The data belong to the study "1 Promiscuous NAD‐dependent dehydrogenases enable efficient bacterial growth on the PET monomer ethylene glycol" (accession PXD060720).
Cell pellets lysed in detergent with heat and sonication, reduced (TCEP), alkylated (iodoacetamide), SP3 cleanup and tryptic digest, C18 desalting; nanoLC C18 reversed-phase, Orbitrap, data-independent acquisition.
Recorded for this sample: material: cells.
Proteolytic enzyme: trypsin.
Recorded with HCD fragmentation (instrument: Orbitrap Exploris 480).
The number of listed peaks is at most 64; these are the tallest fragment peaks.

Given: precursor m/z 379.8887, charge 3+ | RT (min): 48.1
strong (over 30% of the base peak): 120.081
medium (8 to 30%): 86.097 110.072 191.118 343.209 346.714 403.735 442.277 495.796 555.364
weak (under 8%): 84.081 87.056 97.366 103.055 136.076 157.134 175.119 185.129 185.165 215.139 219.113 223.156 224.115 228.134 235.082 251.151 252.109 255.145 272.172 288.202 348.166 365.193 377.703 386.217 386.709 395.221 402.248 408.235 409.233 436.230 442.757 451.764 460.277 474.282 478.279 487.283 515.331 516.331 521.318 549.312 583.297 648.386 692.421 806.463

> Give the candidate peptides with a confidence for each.
FALNHIVAPR
Assignment confidence: 0.99

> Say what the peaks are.
86.097 [L/I immonium], 87.056 [N immonium], 110.072 [H immonium], 120.081 [F immonium], 157.134 [int AL-CO], 175.119 [y(1)], 185.129 [int AL], 191.118 [a(2)], 219.113 [b(2)], 223.156 [int HI-CO], 224.115 [int NH-CO], 228.134 [int LN], 251.151 [int HI], 252.109 [int NH], 255.145 [y(2)-NH3], 272.172 [y(2)], 343.209 [y(3)], 346.714 [y(6)^2+], 365.193 [int LNH], 395.221 [y(7)-NH3^2+], 403.735 [y(7)^2+], 436.230 [int ALNH], 442.277 [y(4)], 451.764 [y(8)-NH3^2+], 460.277 [y(8)^2+], 478.279 [int LNHI], 487.283 [y(9)-NH3^2+], 495.796 [y(9)^2+], 555.364 [y(5)], 583.297 [b(5)], 692.421 [y(6)], 806.463 [y(7)]

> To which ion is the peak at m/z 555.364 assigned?
The ion observed at m/z 555.364 is y(5). It represents the last 5 residues (IVAPR), charge 1+.